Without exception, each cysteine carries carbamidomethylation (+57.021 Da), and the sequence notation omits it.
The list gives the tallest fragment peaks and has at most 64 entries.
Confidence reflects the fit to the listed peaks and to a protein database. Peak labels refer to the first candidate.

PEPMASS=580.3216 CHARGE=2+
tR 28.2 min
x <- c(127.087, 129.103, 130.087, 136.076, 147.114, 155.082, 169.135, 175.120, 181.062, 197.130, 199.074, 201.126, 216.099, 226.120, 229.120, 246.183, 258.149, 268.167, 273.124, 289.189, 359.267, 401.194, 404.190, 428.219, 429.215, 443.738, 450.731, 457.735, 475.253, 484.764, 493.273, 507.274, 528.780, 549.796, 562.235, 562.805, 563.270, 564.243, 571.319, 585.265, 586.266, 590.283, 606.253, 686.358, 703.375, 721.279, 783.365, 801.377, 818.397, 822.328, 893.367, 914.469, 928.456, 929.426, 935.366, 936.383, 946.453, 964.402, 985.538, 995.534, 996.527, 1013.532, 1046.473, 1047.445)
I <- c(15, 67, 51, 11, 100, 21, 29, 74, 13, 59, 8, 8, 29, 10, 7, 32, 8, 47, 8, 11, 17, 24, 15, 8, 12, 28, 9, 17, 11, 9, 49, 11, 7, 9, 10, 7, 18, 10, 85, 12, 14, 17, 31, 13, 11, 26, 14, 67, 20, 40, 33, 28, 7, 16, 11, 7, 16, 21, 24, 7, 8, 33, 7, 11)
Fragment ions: y1 +K (147.114), y2 +V (246.183), y3 +L (359.267), b3 +[+42.0106]-RTE (429.215), b5 +KE (686.358), b6 +D (801.377), b6^2 (401.194), b7 +L (914.469), b7^2 (457.735), b8 +V (1013.532), b8^2 (507.274), y1-H2O (129.103), y1-NH3 (130.087), b6-H2O (783.365), b8-H2O (995.534), a8 (985.538), precursor-H2O^2 (571.319)
Likeliest peptide: [+42.0106]-RTEKEDLVK, low, 50%
Neutral mass: 1158.629 Da

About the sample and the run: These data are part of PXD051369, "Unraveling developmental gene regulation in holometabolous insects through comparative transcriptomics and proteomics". Source species: Bombyx mori. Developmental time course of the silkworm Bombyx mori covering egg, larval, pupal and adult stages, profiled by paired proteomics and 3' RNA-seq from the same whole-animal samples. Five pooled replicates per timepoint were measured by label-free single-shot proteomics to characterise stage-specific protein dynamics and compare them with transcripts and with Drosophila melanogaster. Sample details: material: whole animal; time: egg, freshly laid (white); stage: egg. The sample was digested using trypsin. Measured on Orbitrap Exploris 480 (HCD).